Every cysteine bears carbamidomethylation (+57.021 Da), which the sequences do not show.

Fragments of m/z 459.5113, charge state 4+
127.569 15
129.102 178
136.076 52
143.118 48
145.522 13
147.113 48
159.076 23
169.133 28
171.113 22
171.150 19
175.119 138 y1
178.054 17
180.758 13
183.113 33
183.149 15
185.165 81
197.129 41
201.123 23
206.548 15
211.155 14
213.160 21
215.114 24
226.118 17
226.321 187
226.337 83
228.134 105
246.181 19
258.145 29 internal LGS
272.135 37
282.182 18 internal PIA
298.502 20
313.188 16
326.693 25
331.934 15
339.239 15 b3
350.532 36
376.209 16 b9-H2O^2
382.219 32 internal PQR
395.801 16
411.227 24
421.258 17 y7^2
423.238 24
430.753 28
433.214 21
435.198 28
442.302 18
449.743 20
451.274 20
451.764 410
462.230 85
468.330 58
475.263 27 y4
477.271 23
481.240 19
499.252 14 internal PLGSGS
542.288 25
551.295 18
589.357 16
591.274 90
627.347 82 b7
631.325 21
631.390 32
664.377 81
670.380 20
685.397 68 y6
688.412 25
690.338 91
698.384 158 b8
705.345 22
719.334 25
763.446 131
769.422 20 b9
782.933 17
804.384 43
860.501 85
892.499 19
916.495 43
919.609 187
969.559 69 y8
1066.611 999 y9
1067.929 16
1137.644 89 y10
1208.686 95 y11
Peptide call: KPLGSGSAAPQRPIATQR
How sure: confident
Could also be: none in contention
Modifications: none | Elemental formula: C78H135N27O24 | Calculated mass: 1834.0173 Da | Intensity explained: 38% | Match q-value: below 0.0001 | Source protein: Microtubule-associated protein RP/EB family member 1 (Mapre1, Q66HR2) | Species: Rattus norvegicus
Likely also present: RVLVYGGR, charge 2, m/z 460.28; its peaks: b4 468.330, y5 551.295, b5 631.390, y6 664.377, b6 688.412, y7 763.446

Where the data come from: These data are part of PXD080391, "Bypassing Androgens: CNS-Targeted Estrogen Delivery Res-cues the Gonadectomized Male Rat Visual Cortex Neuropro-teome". The sample was prepared from Rattus norvegicus. The digesting enzyme was trypsin. These spectra were measured on Orbitrap Exploris 480.